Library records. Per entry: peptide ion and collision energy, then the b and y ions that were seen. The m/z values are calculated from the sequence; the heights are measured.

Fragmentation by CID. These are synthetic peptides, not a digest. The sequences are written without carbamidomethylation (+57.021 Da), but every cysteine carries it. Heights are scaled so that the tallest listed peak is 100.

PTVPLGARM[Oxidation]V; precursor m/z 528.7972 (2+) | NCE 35
199.108	5	b2
265.122	1	y2
275.144	1	y5++
298.176	11	b3
331.686	1	y6++
380.213	8	y7++
395.229	1	b4
396.740	1	b8++
421.223	1	y3
429.747	14	y8++
470.258	4	b9++
480.271	1	y9++
492.260	2	y4
508.313	2	b5
549.281	6	y5
565.334	1	b6
636.372	1	b7
662.365	3	y6
759.418	100	y7
792.473	1	b8
858.487	11	y8
939.508	1	b9
959.534	2	y9

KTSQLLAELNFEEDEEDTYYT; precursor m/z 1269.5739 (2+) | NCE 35
445.241	5	b4
446.192	3	y3
547.240	4	y4
558.325	14	b5
623.346	1	b11++
662.267	2	y5
671.409	47	b6
742.446	47	b7
791.309	4	y6
809.902	2	b14++
871.488	70	b8
874.423	3	b15++
920.352	6	y7
938.944	3	b16++
984.572	100	b9
996.458	12	b17++
1035.379	9	y8
1046.981	31	b18++
1098.615	62	b10
1128.513	93	b19++
1164.422	17	y9
1210.045	89	b20++
1245.684	75	b11
1293.464	12	y10
1374.726	47	b12
1440.532	20	y11
1503.769	40	b13
1554.575	28	y12
1618.796	22	b14
1667.660	28	y13
1747.839	21	b15
1796.702	18	y14
1867.739	21	y15
1876.881	24	b16
1980.823	8	y16
1991.908	18	b17

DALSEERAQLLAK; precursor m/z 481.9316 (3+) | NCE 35
147.113	1	y1
166.121	1	y3++
187.071	8	b2
218.150	1	y2
222.663	1	y4++
300.155	4	b3
322.211	1	y6++
331.234	1	y3
387.187	2	b4
400.261	2	y7++
401.190	2	b7++
436.709	1	b8++
444.318	4	y4
464.782	14	y8++
500.738	1	b9++
516.230	1	b5
529.304	15	y9++
557.280	2	b10++
572.377	1	y5
572.820	100	y10++
629.362	67	y11++
643.414	1	y6
645.273	1	b6
649.341	1	b12++
664.880	8	y12++
799.515	1	y7
801.374	1	b7
872.411	1	b8
928.557	1	y8
1113.553	1	b10